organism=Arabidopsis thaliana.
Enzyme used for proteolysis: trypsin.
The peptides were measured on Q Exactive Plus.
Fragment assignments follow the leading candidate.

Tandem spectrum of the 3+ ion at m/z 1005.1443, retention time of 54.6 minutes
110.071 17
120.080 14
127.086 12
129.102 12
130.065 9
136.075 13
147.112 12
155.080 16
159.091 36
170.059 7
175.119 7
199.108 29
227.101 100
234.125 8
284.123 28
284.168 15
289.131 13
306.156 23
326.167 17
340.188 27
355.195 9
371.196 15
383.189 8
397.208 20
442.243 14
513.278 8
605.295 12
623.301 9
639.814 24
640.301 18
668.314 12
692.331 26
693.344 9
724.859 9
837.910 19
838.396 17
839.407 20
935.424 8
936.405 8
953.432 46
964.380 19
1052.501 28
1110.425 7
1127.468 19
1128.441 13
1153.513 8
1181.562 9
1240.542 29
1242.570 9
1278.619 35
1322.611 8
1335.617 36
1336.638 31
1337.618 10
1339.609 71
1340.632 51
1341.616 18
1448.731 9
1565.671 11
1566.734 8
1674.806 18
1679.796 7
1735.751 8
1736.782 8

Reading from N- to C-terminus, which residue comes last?
Lysine, written K.

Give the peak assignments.
147.112 = y1 | 284.168 = y2 | 442.243 = y4 | 605.295 = y5 | 692.331 = y6 | 839.407 = y7 | 953.432 = y8 | 1052.501 = y9 | 1181.562 = y10 | 1278.619 = y11 | 639.814 = y11 2+ | 1335.617 = y12 | 668.314 = y12 2+ | 1448.731 = y13 | 724.859 = y13 2+ | 1674.806 = y15 | 837.910 = y15 2+ | 1340.632 = y23 2+ | 964.380 = b7 | 1127.468 = b8 | 1240.542 = b9 | 1339.609 = b10 | 129.102 = y1-H2O | 935.424 = y8-H2O | 936.405 = y8-NH3 | 1110.425 = b8-NH3 | 306.156 = a2 | 127.086 = internal GP-CO | 155.080 = internal GP | 199.108 = internal PE-CO | 227.101 = internal PE | 284.123 = internal GPE | 326.167 = internal VPE | 340.188 = internal PEL | 383.189 = internal GPEV | 397.208 = internal PELG | 513.278 = internal HYIV | 623.301 = internal PELGPE | 110.071 = imm H | 120.080 = imm F | 136.075 = imm Y | 159.091 = imm W

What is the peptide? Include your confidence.
1. WFDTNYHYIVPELGPEVNFSYASHK (99%)

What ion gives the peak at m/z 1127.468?
Identity of m/z 1127.468: b8 - the first 8 residues (WFDTNYHY), charge 1+.

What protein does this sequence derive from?
5-methyltetrahydropteroyltriglutamate--homocysteine methyltransferase 1 (MS1, O50008), residues 112 to 136 (shared; other genes: 1).